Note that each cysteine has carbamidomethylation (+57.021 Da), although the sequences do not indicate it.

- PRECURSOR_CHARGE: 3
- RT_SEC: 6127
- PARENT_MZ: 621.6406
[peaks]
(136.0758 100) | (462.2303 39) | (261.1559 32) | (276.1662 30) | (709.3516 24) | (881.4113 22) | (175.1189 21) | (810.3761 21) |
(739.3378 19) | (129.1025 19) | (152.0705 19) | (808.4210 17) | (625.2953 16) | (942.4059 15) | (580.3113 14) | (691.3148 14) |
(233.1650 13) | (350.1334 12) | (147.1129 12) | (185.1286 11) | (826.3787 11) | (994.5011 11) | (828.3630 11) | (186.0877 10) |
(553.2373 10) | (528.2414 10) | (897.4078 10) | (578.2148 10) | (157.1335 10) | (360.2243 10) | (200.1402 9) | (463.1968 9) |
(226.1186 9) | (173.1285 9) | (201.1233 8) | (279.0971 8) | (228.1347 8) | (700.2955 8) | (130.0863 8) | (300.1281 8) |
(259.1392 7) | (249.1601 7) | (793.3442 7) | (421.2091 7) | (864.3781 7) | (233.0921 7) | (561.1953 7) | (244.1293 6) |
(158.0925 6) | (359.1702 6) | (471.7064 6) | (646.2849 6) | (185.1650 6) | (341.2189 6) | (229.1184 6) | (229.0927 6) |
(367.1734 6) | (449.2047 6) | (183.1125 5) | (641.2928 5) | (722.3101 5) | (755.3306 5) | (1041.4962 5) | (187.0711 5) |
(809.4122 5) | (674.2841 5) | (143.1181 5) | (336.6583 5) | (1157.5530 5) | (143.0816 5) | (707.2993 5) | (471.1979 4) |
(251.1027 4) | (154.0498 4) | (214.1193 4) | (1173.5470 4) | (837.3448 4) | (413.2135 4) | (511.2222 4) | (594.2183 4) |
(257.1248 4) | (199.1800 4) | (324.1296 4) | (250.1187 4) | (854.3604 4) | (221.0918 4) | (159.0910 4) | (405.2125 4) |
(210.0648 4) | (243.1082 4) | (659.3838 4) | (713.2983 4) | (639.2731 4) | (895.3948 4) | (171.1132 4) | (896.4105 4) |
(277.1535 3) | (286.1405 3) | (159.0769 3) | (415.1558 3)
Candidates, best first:
  TQHGEFQNLVEGYVNK	secure
Monoisotopic mass: 1861.8959 Da
Precursor error: +2.2 ppm
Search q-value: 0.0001
Source protein: PH domain-containing protein (pkhm-2, A0A8S4QCL7)
Residues: 18-33
Organism: Caenorhabditis elegans
Fragment assignments: y1 +K (147.1129); y2 +N (261.1559); y3 +V (360.2243); y5 +GY (580.3113); y6 +E (709.3516); y7 +V (808.4210); b3 +TQH (367.1734); b5 +GE (553.2373); b7 +FQ (828.3630); b8 +N (942.4059); b8(2+) (471.7064); y1-18 (129.1025); y1-17 (130.0863); y2-17 (244.1293); b8-17(2+) (463.1968); internal VEG (286.1405); internal HGE (324.1296); internal EGY (350.1334); internal VEGY (449.2047); internal HGEF (471.1979); imm Y (136.0758)

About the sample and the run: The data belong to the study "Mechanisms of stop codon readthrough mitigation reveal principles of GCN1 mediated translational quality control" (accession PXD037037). The study covers Caenorhabditis elegans and Homo sapiens. Digestion protease: trypsin. Mass spectrometer Q Exactive HF, fragmentation HCD.